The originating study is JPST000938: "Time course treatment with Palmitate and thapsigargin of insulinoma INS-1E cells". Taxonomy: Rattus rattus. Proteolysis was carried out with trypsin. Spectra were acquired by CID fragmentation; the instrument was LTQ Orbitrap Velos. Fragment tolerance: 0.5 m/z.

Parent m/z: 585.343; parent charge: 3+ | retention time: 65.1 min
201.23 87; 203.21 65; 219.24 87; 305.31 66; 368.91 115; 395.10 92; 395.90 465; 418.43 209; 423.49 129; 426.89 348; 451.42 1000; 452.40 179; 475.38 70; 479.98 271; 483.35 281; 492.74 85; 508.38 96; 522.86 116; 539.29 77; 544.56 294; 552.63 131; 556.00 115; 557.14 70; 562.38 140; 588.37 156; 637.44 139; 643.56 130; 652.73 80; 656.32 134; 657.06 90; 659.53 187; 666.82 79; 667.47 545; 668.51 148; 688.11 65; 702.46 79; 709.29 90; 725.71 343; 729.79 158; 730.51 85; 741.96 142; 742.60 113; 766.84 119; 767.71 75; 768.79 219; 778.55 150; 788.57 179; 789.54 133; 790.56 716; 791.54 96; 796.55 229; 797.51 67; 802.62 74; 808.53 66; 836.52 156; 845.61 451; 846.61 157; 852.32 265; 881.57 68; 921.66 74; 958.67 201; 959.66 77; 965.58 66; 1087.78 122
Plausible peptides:
* (+304.21)-IGLAEGLESEK(+304.21) 99%
Chemical formula: C63[13C]14H132N18[15N]2O25 | Matched intensity: 47% | Cleavages seen: 8 of 10 | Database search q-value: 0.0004 | Protein match: Receptor-type tyrosine-protein phosphatase zeta (Ptprz1, Q62656) | Location: 1626-1636 | Observed mass: 1753.007 Da | Order taken from the database: L3-A4, S9-E10
Fragment matches: b5 2+ (395.10), b1 (418.43), b6 2+ (423.49), y1 (451.42), y1 iso1 (452.40), b2 (475.38), b7 2+ (479.98), y7-H2O 2+ (539.29), b8 2+ (544.56), y2-H2O (562.38), b10-H2O 2+ (643.56), b10 2+ (652.73), b4 (659.53), y3 (667.47), y3 iso1 (668.51), y4-H2O (778.55), b5 (788.57), y4 (796.55), y4 iso1 (797.51), b6 (845.61), b6 iso1 (846.61), b7 (958.67), b7 iso1 (959.66), b8 (1087.78)